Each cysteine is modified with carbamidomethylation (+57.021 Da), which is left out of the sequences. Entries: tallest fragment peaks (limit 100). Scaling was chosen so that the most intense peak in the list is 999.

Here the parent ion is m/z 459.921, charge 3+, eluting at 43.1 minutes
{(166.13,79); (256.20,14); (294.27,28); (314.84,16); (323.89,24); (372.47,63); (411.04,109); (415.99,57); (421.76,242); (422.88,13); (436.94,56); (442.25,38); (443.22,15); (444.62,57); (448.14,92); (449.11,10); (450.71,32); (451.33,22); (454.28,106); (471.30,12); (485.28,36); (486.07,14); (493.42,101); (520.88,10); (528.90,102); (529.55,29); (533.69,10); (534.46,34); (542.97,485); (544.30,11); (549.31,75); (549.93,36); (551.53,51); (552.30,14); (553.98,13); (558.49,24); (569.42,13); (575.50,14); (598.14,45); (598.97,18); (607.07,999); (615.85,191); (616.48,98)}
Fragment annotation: 166.13 -> y1 +F; 294.27 -> y2 +K; 421.76 -> y10+++; 372.47 -> b6++; 436.94 -> b7++ +E; 493.42 -> b8++ +L; 542.97 -> b9++ +V; 607.07 -> b10++ +K
Candidate sequences:
#1 DRLSRDELVKF [confident, 99%]
Modifications: none
Formula: C60H100N18O19
Matched intensity: 58%
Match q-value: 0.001
Measured neutral mass: 1376.741 Da
Termini: one end was not made by the enzyme
Order not fixed by the main ion series: R2-D6

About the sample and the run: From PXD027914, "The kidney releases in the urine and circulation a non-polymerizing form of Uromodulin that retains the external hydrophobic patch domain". The sample originates from Homo sapiens. The sample: method: Orbitrap Fusion Lumos, chymotrypsin digest, CID. The proteins were cleaved with chymotrypsin. MS2 fragmentation method: CID. The fragment scans are low resolution (about ±0.5 m/z).